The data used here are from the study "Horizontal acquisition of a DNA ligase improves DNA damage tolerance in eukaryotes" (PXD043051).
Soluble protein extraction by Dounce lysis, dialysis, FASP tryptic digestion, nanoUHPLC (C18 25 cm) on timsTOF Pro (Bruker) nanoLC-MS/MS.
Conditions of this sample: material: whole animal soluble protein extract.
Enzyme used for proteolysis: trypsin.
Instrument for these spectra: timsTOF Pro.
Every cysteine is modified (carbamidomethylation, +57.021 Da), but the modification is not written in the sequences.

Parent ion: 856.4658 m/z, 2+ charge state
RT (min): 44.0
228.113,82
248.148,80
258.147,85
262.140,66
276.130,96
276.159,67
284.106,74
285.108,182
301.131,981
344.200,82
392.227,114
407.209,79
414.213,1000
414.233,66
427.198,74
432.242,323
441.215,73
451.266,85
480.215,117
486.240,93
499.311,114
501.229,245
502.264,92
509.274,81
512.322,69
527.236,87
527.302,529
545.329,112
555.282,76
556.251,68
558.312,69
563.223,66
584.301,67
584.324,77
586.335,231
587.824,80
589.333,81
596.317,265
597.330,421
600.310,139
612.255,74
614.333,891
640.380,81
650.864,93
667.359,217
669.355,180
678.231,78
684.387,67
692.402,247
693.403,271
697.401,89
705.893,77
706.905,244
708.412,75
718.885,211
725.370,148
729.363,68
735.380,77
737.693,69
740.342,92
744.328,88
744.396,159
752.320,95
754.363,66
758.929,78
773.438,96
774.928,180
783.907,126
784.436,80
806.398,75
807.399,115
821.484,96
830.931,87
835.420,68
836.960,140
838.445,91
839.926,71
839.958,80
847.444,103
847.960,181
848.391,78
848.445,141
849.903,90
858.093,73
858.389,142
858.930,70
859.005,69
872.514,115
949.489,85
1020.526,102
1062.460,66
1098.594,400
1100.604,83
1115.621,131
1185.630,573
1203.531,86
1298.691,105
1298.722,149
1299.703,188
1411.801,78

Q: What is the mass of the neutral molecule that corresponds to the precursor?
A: By the relation M = (m/z − 1.00728) × 2, M is 1710.917 Da.

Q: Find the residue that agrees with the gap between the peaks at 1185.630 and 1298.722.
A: The step is 113.092; leucine or isoleucine (L/I) has residue mass 113.084 and matches it.

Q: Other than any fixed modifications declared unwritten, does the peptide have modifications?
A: None to report.

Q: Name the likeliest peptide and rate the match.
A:
- YHILSPHTAFVGIEK (confidence 99%)

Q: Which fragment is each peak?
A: 258.147 = y2-H2O | 276.159 = y2 | 301.131 = b2 | 414.213 = b3 | 451.266 = internal-HILS | 527.302 = b4 | 545.329 = y5 | 584.301 = b10++ | 586.335 = a5 | 596.317 = b5-H2O | 614.333 = b5 | 692.402 = y6 | 697.401 = y13-H2O++ | 718.885 = b13++ | 774.928 = y14++ | 847.444 = parent-H2O++ | 847.960 = parent-NH3++ | 848.445 = b7 | 949.489 = b8 | 1020.526 = b9 | 1098.594 = y10 | 1185.630 = y11 | 1298.722 = y12 | 1411.801 = y13

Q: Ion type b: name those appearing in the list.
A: b2, b3, b4, b5, b7, b8, b9, b10 and b13.

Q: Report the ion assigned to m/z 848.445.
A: Peak m/z 848.445 -> b7: the first 7 residues (YHILSPH), charge 1+.

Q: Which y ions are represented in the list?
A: y2, y5, y6, y10, y11, y12, y13 and y14.

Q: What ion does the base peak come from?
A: The ion b3 accounts for m/z 414.213: the first 3 residues (YHI), charge 1+.